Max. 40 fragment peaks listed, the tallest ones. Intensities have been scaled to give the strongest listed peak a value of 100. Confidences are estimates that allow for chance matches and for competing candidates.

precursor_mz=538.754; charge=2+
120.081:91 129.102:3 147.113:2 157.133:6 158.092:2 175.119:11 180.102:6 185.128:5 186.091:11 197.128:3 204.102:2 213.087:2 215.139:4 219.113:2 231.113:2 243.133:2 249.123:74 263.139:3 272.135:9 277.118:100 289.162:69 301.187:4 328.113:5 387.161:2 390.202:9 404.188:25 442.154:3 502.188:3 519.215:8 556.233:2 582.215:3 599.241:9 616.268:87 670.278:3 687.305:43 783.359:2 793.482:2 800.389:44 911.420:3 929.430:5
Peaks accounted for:
F immonium	120.081
int IA-CO	157.133
y1-NH3+	158.092
y1+	175.119
int IA	185.128
int PD	213.087
int EI-CO	215.139
int EI	243.133
a2+	249.123
y2-NH3+	272.135
b2+	277.118
y2+	289.162
int PDD	328.113
y3-NH3+	387.161
b3+	390.202
y3+	404.188
int PDDN	442.154
y4-NH3+	502.188
y4+	519.215
y5-NH3+	599.241
y5+	616.268
y6-NH3+	670.278
y6+	687.305
y7-NH3+	783.359
y7+	800.389
y8-H2O+	911.420
y8+	929.430
Sequences that fit:
- FEIAPDDNR (very high, 99%)
Molecular formula: C46H69N13O17
Calculated mass: 1075.4934 Da
Cleavages seen: 8 of 8
Neutral mass: 1075.493 Da

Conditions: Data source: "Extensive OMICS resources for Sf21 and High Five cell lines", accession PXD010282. Species in the dataset: Spodoptera frugiperda and Trichoplusia ni. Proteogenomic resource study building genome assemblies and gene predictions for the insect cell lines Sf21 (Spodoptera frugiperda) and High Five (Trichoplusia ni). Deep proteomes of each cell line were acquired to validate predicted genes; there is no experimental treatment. Sample conditions: strain: Sf21; material: cells; extract: tryptic peptides, high pH reversed-phase prefractionated; method: MaxQuant Andromeda peak list, HCD FTMS. Enzymatic digestion was performed using trypsin. Multiply charged fragments may be listed at their singly charged m/z, since the data were charge-deconvoluted.